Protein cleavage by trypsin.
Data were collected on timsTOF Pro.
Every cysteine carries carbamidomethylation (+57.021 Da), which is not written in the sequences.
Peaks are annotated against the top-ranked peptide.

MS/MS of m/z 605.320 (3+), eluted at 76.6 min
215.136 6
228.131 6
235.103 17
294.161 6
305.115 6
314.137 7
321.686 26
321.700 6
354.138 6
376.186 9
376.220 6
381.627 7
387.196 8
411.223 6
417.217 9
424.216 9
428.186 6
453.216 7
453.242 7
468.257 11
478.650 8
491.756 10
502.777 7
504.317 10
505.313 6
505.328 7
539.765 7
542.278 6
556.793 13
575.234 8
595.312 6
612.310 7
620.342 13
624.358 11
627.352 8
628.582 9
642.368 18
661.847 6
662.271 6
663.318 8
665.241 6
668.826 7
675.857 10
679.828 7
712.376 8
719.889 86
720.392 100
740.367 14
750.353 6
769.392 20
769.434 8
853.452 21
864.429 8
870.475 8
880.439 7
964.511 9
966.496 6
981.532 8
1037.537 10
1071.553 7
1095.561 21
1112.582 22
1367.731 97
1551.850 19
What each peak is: y3 +PDR at 387.196 | y5 +VR at 642.368 | y5^2 at 321.686 | y7 +LD at 870.475 | y9 +NQ at 1112.582 | y9^2 at 556.793 | y12 +GVV at 1367.731 | y13^2 +A at 719.889 | y14 +I at 1551.850 | b3 +DFI at 376.186 | y5-H2O at 624.358 | y6-NH3 at 740.367 | y7-NH3 at 853.452 | y9-NH3 at 1095.561 | y12-NH3^2 at 675.857 | a2 at 235.103 | int AGV at 228.131 | int DVRP at 468.257 | y13^2 13C at 720.392
Call: DFIAGVVNQLDVRPDR 0.90
Modifications: none | Monoisotopic mass: 1812.9482 Da | Share of listed intensity explained: 60% | Backbone bonds with an ion: 7 of 15 | Residues the ladder does not order: D1-F2, G5-V7, N8-Q9, L10-D11, V12-R13, P14-R16